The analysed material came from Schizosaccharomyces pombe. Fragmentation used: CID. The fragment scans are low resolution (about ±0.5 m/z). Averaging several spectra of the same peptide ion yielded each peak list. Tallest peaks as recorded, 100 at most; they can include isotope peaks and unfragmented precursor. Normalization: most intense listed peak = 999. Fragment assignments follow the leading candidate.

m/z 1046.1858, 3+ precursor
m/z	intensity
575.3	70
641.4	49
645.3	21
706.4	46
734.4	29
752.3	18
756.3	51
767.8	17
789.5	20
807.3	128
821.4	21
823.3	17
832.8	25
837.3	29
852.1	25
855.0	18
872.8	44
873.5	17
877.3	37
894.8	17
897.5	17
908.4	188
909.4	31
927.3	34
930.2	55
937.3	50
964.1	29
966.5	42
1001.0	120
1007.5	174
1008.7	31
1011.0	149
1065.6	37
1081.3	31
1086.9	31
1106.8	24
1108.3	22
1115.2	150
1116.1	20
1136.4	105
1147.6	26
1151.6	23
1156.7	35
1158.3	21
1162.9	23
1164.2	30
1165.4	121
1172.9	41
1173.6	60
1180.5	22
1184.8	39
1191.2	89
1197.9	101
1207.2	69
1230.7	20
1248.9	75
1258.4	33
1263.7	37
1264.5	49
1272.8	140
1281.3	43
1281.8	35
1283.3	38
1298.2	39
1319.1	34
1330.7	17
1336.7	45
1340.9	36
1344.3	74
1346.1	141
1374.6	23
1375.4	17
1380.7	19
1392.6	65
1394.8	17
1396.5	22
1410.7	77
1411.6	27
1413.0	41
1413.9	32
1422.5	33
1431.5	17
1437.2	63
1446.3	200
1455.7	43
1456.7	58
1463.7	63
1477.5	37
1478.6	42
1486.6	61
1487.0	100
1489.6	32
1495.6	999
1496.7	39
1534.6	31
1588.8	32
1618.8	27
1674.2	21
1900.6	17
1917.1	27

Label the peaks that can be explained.
575.3 is y5, 706.4 is y6, 807.3 is y7, 908.4 is y8, 1007.5 is y9, 1136.4 is y10, 1455.7 is y13, 837.3 is y15^2, 872.8 is y16^2, 1191.2 is y22^2, 1298.2 is y24^2, 641.4 is b6, 756.3 is b7, 966.5 is b9, 1151.6 is b11, 1264.5 is b12, 1392.6 is b13, 1463.7 is b14, 1001.0 is b19^2, 1065.6 is b20^2, 1115.2 is b21^2, 1165.4 is b22^2, 1346.1 is b25^2, 1410.7 is b26^2, 1446.3 is b27^2, 1495.6 is b28^2, 1272.8 is b24-18^2, 909.4 is y8 13C

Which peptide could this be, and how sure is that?
VIVTEVDPINALQAAM[+15.9949]DGFEVTTMEEAVK
Probability: 0.99

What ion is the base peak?
It is b28^2 at m/z 1495.6: the first 28 residues (VIVTEVDPINALQAAMDGFEVTTMEEAV), charge 2+.

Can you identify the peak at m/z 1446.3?
m/z 1446.3 is assigned as b27^2, that is, the first 27 residues (VIVTEVDPINALQAAMDGFEVTTMEEA), charge 2+.

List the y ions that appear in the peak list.
y5, y6, y7, y8, y9, y10, y13, y15, y16, y22 and y24.